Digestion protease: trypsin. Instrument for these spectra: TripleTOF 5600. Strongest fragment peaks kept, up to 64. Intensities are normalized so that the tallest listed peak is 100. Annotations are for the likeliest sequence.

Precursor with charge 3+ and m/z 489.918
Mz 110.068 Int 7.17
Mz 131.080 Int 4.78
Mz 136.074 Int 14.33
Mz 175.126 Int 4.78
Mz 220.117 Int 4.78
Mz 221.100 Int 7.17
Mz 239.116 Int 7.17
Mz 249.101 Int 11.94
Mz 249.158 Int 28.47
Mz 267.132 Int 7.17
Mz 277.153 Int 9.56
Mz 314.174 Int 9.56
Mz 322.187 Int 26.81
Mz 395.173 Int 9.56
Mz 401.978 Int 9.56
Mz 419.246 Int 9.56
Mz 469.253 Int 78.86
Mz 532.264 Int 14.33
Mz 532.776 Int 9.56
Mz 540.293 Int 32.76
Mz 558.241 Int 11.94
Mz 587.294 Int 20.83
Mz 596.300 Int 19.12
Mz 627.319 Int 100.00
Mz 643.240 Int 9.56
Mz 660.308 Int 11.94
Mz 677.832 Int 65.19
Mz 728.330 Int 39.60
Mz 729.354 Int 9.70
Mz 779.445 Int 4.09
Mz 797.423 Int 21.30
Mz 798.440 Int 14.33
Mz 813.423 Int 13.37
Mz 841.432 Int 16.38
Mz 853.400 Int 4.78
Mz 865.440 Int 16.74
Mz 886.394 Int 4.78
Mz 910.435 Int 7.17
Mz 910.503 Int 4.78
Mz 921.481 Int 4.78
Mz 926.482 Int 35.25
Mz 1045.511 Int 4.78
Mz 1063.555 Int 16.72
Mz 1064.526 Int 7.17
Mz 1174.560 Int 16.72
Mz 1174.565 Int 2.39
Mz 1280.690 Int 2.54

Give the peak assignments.
322.187 (y2), 469.253 (y3), 540.293 (y4), 627.319 (y5), 797.423 (y7), 926.482 (y8), 532.264 (y9^2), 596.300 (y10^2), 677.832 (y11^2), 277.153 (b2), 728.330 (b6), 841.432 (b7), 1045.511 (y9-H2O), 1174.565 (y10-NH3), 587.294 (y10-H2O^2), 910.435 (b8-H2O), 249.158 (a2), 813.423 (a7), 136.074 (imm(Y))

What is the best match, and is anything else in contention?
IYQHEGISAFFR 99%

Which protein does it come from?
ADP/ATP translocase (SLC25A31, F1RRA6), residues 275 to 286; the same sequence is also encoded elsewhere (other genes: 1).